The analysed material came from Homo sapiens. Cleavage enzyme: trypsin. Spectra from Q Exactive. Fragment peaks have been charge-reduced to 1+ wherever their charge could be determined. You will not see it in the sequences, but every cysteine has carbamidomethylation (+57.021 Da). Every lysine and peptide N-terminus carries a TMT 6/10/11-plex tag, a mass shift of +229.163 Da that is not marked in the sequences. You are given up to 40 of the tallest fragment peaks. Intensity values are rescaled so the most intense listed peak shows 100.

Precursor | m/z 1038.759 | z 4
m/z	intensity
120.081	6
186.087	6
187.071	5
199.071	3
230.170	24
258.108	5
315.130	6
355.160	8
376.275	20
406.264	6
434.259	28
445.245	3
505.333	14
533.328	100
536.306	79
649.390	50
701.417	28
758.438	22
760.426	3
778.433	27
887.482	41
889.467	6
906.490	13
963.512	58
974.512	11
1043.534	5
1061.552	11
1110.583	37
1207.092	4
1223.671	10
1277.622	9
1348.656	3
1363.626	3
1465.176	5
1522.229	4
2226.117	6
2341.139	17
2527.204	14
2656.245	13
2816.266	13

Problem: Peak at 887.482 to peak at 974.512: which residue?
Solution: The separation is 87.030, consistent with serine (S) at residue mass 87.032.

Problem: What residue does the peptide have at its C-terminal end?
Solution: Residue: lysine (K).

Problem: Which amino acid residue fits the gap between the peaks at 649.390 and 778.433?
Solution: Difference 129.043, in line with glutamate (E) (residue mass 129.043).

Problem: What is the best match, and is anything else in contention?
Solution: GFVPAGESSSEAGGENYKDADECLLFGQEICK [near certain, 99%]

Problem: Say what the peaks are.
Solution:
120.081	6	imm(F)
186.087	6	int GQ
187.071	5	int GE
199.071	3	?
230.170	24	tag ion
258.108	5	int QE
315.130	6	int GQE
355.160	8	int PAGE
376.275	20	y1
406.264	6	a2
434.259	28	b2
445.245	3	?
505.333	14	a3
533.328	100	b3
536.306	79	y2
649.390	50	y3
701.417	28	b5
758.438	22	b6
760.426	3	y4-H2O
778.433	27	y4
887.482	41	b7
889.467	6	y5-NH3
906.490	13	y5
963.512	58	y6
974.512	11	b8
1043.534	5	b9-H2O
1061.552	11	b9
1110.583	37	y7
1207.092	4	?
1223.671	10	y8
1277.622	9	b11
1348.656	3	b12
1363.626	3	?
1465.176	5	b24++
1522.229	4	?
2226.117	6	b18
2341.139	17	b19
2527.204	14	b21
2656.245	13	b22
2816.266	13	b23

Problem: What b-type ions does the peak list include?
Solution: b2, b3, b5, b6, b7, b8, b9, b11, b12, b18, b19, b21, b22, b23 and b24.